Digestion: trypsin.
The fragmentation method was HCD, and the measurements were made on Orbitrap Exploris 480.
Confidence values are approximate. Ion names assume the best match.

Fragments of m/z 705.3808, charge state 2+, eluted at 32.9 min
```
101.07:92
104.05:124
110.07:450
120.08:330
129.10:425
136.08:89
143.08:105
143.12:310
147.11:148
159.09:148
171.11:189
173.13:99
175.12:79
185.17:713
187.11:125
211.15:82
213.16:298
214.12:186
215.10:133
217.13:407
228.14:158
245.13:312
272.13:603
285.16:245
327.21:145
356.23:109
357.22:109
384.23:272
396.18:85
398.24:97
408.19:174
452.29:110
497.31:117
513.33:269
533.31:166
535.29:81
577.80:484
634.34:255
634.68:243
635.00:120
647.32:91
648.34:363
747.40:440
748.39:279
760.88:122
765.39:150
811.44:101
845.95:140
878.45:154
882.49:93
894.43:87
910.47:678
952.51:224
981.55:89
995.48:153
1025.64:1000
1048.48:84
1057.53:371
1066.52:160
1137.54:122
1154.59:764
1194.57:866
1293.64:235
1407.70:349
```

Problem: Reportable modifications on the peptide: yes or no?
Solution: None.

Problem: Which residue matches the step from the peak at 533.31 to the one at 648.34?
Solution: They sit 115.03 apart, and that matches aspartate (D) (residue mass 115.03).

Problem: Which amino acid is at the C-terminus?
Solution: R, that is, arginine.

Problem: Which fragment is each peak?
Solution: [(175.12, "y1"), (533.31, "y5"), (648.34, "y6"), (747.40, "y7"), (910.47, "y8"), (1057.53, "y9"), (1154.59, "y10"), (577.80, "y10^2+"), (634.34, "y11^2+"), (143.08, "b2"), (408.19, "internal-PFY"), (120.08, "imm(F)"), (136.08, "imm(Y)")]

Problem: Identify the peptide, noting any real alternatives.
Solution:
1. AALPFYVDSSLAR, 99%
Likely interfering peptide: IVGGVAVINVGAATETEMKEK [z=3] - y1 147.11, b2 213.16, b4 327.21, b6 497.31, y4 535.29, y6 765.39, y7 894.43, y9 1066.52, y11 1194.57, y12 1293.64